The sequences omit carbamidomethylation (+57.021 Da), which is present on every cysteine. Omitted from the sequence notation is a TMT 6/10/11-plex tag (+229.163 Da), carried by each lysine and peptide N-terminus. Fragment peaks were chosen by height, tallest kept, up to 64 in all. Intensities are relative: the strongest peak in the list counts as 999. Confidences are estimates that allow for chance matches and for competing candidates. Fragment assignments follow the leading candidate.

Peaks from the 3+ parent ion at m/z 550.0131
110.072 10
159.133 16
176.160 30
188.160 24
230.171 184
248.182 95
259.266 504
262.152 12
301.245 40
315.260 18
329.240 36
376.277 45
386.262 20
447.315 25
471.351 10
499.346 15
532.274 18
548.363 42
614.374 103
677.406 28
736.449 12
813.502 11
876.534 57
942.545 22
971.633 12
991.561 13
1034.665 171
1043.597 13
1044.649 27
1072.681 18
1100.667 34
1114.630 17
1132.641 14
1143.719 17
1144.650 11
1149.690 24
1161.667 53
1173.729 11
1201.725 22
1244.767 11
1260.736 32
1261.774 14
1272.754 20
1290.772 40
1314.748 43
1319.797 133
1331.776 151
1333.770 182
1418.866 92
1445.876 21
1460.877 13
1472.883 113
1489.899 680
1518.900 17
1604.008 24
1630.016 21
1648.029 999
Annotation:
- prec, 1648.03
- tag ion, 230.17
- y5, 1034.67
- y8, 1319.80
- b4, 614.37
- y1, 376.28
- y3, 548.36
- a1, 301.25
- b1, 329.24
- b6, 1100.67
- y4, 677.41
- y2, 447.32
- y6, 1149.69
- b7, 1201.73
- b2, 386.26
- b8, 1272.75
- a6, 1072.68
- b3, 499.35
- b5, 971.63
- a7, 1173.73
- y7-H2O, 1244.77
- a3, 471.35
Top candidate: VGLDKETAK - high
Modified residues: only the fixed ones
Elemental formula: C65[13C]12H133N14[15N]3O21
Calculated mass: 1647.0176 Da
Mass error: -0.1 ppm
Matched intensity: 45%
Protein's organism: Bacillus subtilis
Measured neutral mass: 1647.017 Da

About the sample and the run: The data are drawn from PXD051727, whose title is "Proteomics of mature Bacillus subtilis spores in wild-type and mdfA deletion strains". In terms of species, the sample is from Bacillus subtilis PY79. Sample conditions: strain: PY79; material: mature spores; extract: high pH reversed-phase peptide fraction; fraction: 5. The sample was digested using trypsin. Instrument of acquisition: Orbitrap Fusion.